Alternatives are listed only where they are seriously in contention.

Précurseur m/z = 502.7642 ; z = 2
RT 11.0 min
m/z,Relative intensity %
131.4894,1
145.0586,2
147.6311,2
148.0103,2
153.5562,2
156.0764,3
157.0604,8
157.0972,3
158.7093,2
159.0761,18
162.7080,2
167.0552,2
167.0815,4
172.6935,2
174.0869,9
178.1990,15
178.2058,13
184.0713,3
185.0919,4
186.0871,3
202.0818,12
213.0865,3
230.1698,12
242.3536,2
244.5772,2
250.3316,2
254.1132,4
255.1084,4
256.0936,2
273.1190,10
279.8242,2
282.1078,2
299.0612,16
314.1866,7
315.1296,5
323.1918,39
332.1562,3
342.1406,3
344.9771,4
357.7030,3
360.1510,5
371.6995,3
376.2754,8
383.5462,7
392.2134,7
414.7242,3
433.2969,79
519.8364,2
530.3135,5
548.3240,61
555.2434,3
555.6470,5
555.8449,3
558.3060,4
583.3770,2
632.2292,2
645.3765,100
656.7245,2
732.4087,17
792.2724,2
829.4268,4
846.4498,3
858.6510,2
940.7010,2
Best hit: SANSPDGK[+229.1629]
Certainty: almost certain, 99%
Calculated mass: 1003.5137 Da
Mass error: +0.1 ppm
Backbone bonds with an ion: 6 of 7
Species: Mus musculus
Precursor neutral mass: 1003.514 Da
Order not shown by the fragments: S1-A2
Marked peaks:
- int. SP-CO, 157.0972
- b2, 159.0761
- int. SP-H2O, 167.0815
- int. NS-CO, 174.0869
- int. NS-H2O, 184.0713
- int. SP, 185.0919
- int. AN, 186.0871
- int. NS, 202.0818
- int. PD, 213.0865
- tag ion, 230.1698
- b3-H2O, 255.1084
- b3-NH3, 256.0936
- b3, 273.1190
- y4-H2O^2+, 314.1866
- y4^2+, 323.1918
- a4, 332.1562
- b4-H2O, 342.1406
- y5-H2O^2+, 357.7030
- b4, 360.1510
- y1, 376.2754
- y6-H2O^2+, 414.7242
- y2, 433.2969
- y3-H2O, 530.3135
- y3, 548.3240
- y4, 645.3765
- y5, 732.4087
- y6-NH3, 829.4268
- y6, 846.4498

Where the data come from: Sample source (organism): Mus musculus. Conditions of this sample: run type: fraction series; material: liver; genotype: Hlcs floxed; time: 24 h fasted; tmt mix: eGFP-injected control and iCre-injected Hlcs liver knockout; fraction: 23. For digestion, trypsin was used. Spectra were recorded on Orbitrap Fusion Lumos using HCD fragmentation.